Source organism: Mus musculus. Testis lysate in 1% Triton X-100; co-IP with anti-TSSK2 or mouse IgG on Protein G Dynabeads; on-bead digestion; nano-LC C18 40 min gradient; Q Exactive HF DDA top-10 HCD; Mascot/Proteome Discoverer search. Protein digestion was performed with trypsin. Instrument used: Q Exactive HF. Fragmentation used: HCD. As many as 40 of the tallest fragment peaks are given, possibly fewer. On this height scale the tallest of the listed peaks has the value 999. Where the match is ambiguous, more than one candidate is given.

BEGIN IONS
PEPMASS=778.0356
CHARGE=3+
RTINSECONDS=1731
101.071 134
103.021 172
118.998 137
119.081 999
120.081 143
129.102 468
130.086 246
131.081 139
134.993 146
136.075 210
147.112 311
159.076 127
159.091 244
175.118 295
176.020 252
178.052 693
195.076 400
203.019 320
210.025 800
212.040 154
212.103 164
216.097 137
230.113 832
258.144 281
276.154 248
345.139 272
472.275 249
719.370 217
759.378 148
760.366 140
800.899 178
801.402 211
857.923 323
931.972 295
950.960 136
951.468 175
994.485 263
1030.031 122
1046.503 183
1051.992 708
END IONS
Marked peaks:
175.118 → y1 +R
719.370 → y12^2
800.899 → y13^2 +Y
857.923 → y14^2 +N
950.960 → y15^2 +W
994.485 → y16^2 +S
1051.992 → y17^2 +D
230.113 → b2 +TQ
345.139 → b3 +D
212.103 → b2-18
101.071 → imm Q
120.081 → imm F
136.075 → imm Y
159.091 → imm W
801.402 → y13^2 isotope
951.468 → y15^2 isotope
Proposed peptide: TQDSWNYLQQFSSVSETRR
ID confidence: 90%
Chemical formula: C100H150N30O35; Mass error: -1.3 ppm; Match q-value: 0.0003; Protein: Glutamine rich 2 (Qrich2, A0A140LIY9); Precursor neutral mass: 2331.085 Da; Order not fixed by the main ion series: T1-Q2, L8-R18